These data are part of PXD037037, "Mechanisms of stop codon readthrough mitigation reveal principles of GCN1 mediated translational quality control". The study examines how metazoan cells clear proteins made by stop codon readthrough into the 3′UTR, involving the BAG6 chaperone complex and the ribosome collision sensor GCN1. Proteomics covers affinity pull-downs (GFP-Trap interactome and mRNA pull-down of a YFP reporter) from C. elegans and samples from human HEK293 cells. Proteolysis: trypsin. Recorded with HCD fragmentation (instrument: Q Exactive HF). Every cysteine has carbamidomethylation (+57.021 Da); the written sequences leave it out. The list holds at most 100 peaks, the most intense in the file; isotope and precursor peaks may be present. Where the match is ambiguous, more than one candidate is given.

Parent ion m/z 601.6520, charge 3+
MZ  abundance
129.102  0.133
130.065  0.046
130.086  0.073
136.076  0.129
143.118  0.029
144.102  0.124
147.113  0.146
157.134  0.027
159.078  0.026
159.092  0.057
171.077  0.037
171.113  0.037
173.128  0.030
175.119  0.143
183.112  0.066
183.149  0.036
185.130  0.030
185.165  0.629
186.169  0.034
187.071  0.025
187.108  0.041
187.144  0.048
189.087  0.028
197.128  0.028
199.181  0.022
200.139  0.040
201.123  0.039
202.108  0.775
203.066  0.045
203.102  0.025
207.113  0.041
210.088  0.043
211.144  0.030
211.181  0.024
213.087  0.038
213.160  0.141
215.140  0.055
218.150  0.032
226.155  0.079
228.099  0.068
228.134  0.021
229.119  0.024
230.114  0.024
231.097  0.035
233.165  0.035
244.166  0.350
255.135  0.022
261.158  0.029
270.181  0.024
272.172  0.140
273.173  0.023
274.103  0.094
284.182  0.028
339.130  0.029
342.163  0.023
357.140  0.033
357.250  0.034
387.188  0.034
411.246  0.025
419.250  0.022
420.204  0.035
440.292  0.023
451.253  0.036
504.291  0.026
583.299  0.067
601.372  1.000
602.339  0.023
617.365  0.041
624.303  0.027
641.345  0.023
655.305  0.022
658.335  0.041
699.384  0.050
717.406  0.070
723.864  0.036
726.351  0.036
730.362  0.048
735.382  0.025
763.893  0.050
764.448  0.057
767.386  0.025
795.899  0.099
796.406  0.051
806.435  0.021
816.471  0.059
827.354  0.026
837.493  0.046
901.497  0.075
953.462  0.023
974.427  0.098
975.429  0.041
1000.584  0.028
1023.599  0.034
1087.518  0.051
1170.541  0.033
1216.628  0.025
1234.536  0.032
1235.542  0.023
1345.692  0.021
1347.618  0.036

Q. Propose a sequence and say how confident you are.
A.
* VIGSTEESVHFLM(ox)LPK, 0.99

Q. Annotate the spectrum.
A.
147.113 → y(1) +K
244.166 → y(2) +P
357.250 → y(3) +L
504.291 → y(4) +M(ox)
617.365 → y(5) +L
764.448 → y(6) +F
901.497 → y(7) +H
451.253 → y(7)^2+
1216.628 → y(10) +ESV
1345.692 → y(11) +E
767.386 → y(13)^2+ +ST
795.899 → y(14)^2+ +G
213.160 → b(2) +VI
270.181 → b(3) +G
129.102 → y(1)-H2O
130.086 → y(1)-NH3
226.155 → y(2)-H2O
419.250 → y(7)-CH4SO^2+
1023.599 → y(9)-CH4SO
735.382 → y(13)-CH4SO^2+
763.893 → y(14)-CH4SO^2+
185.165 → a(2)
186.169 → a(2) 13C
796.406 → y(14)^2+ 13C

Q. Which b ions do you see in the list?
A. b2 and b3.